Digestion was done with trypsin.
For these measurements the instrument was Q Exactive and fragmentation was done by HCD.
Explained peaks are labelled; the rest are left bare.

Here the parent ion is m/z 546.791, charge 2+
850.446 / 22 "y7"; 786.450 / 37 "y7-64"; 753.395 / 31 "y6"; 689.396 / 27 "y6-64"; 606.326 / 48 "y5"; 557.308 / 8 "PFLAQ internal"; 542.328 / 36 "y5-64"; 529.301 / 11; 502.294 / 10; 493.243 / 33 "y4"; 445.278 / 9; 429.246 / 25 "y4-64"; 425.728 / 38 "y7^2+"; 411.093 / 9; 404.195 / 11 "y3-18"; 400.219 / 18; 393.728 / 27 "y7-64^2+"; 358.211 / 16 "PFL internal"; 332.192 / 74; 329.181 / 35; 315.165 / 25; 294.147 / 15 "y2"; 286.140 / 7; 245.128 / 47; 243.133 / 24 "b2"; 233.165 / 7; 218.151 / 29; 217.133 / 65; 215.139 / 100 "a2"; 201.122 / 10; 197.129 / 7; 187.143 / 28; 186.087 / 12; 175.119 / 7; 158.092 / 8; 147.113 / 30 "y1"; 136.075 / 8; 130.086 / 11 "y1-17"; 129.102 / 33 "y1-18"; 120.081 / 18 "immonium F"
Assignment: LEPFLAQM(+15.99)K (prob. 0.99)
PTMs: oxidation on M8; Chemical formula: C50H81N11O14S; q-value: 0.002; Measured neutral mass: 1091.567 Da; Order taken from the database: L1-E2, A6-Q7